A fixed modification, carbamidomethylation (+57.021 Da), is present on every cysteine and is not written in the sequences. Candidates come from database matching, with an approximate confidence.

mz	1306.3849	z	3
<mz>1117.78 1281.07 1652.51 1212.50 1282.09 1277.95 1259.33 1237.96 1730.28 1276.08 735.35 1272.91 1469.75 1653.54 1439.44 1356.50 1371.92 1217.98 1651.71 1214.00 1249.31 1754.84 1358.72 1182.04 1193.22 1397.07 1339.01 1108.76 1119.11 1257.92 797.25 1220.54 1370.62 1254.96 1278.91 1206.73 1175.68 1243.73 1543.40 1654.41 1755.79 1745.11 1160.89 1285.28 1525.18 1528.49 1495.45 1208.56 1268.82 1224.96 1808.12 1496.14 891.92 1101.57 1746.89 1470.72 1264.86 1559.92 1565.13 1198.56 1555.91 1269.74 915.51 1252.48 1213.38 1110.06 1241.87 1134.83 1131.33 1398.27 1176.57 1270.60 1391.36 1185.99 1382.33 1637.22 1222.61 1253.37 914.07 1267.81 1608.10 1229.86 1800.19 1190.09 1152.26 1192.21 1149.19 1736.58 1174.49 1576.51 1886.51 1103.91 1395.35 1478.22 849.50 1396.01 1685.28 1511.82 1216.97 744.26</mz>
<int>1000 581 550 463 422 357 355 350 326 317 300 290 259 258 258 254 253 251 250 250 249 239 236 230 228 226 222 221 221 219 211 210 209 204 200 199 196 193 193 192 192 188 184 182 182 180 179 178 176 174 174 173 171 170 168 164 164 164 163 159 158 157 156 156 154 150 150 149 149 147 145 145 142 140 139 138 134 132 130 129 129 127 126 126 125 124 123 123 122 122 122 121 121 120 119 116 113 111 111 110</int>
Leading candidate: EGNASGVSLLEALDTILPPTRPTDKPLRLPLQDVYK
ID confidence: highly likely, 90%
Modifications: none; Formula: C175H290N46O55; Theoretical neutral mass: 3916.1310 Da; Share of listed intensity explained: 16%; Residues the ladder does not order: E1-S5, G6-L10, E11-A12, T15-I16, P18-D24, K25-L29, P30-K36
Annotation:
1117.78  y19++
1281.07  y22++
1730.28  y31++
1469.75  y12
1339.01  y23++
1528.49  b29++
1495.45  y26++
1224.96  b24++
1470.72  y12 iso1
1174.49  y20++
1395.35  y24++

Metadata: The enzyme used for digestion was trypsin. The fragmentation method was CID. Fragment tolerance: 0.5 m/z.